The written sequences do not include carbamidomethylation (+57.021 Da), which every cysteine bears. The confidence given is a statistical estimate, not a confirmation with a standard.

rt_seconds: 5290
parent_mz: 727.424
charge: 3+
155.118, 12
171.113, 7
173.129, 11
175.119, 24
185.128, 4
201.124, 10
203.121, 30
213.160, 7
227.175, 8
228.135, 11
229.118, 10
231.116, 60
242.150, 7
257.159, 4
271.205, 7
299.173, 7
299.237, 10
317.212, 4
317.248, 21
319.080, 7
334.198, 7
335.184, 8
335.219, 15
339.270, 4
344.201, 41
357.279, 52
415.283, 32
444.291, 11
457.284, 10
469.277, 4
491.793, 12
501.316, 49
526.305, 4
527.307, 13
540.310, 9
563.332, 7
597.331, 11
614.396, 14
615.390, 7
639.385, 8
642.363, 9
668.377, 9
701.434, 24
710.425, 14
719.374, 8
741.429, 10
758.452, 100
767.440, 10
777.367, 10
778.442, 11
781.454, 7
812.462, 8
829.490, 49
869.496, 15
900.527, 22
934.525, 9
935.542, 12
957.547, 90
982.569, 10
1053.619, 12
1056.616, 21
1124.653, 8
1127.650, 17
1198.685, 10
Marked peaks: 175.119 [y1], 444.291 [y4], 501.316 [y5], 614.396 [y6], 701.434 [y7], 758.452 [y8], 829.490 [y9], 900.527 [y10], 957.547 [y11], 1056.616 [y12], 1127.650 [y13], 1198.685 [y14], 231.116 [b2], 344.201 [b3], 457.284 [b4], 642.363 [b7], 741.429 [b8], 812.462 [b9], 869.496 [b10], 982.569 [b11], 1053.619 [b12], 1124.653 [b13], 257.159 [y2-NH3], 203.121 [a2], 171.113 [int. IG], 173.129 [int. SL-CO], 185.128 [int. LA], 201.124 [int. SL], 227.175 [int. II], 228.135 [int. AGV], 242.150 [int. IGA], 299.173 [int. IGAG], 615.390 [y6 13C]
Assignment: VMIIGAGVAGLAAVGAAGSLGAVVR
ID confidence: 99%
Elemental formula: C96H170N28O27S
Organism: Photorhabdus laumondii
Precursor neutral mass: 2179.250 Da

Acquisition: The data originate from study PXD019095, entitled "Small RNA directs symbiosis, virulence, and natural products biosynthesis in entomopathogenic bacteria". Sample origin: Photorhabdus laumondii. Protease used: trypsin. The spectra were recorded on Q Exactive.